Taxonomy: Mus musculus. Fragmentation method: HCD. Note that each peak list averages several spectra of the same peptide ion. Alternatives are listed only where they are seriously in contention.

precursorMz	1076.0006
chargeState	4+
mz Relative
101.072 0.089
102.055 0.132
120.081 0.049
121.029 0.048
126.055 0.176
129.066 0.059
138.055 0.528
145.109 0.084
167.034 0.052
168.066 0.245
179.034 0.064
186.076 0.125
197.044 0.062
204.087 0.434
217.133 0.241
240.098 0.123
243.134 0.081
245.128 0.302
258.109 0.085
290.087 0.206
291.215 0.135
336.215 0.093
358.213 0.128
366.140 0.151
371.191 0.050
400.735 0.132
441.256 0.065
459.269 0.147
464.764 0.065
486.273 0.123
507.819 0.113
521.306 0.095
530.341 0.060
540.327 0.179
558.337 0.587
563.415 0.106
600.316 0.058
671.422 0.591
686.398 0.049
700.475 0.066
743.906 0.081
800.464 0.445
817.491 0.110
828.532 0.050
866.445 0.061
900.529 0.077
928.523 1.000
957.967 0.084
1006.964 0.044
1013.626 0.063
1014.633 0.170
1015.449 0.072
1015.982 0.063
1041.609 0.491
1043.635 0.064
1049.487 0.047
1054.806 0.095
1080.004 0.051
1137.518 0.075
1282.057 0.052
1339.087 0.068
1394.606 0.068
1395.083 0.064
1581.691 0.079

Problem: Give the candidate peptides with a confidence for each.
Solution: {"[iTRAQ4plex]-LGGSVLEQIPFLQNC[Carbamidomethyl]EDEDS[Phospho]DEDDELDSVQHK[iTRAQ4plex]K[iTRAQ4plex]": "99%"}

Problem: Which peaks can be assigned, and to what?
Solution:
mz,ion
101.072,immonium Q
102.055,immonium E
120.081,immonium F
145.109,intact tag
217.133,internal PF-CO
240.098,internal EQ-H2O
243.134,internal LE
245.128,internal PF
258.109,internal EQ
291.215,y1
358.213,internal IPF
371.191,internal LEQ
441.256,b4-H2O
459.269,b4
486.273,internal QIPF
507.819,y6 2+
530.341,a5
540.327,b5-H2O
558.337,b5
563.415,y2
600.316,internal PFLQN
671.422,b6
686.398,y9 2+
700.475,y3
743.906,y10 2+
800.464,b7
828.532,y4
900.529,a8
928.523,b8
957.967,y14-H3PO4 2+
1006.964,y14 2+
1013.626,a9
1014.633,y6
1041.609,b9
1080.004,y16-H3PO4 2+
1137.518,y17-H3PO4 2+
1282.057,y19-H3PO4 2+
1339.087,y20-H3PO4 2+

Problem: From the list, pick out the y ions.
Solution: y1, y2, y3, y4, y6, y9, y10 and y14.

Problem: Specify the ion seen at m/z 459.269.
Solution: The peak at m/z 459.269 belongs to b4, i.e. the first 4 residues (LGGS), charge 1+.

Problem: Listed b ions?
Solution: b4, b5, b6, b7, b8 and b9.

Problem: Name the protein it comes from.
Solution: Striatin-4 (Strn4, P58404), residues 257 to 289.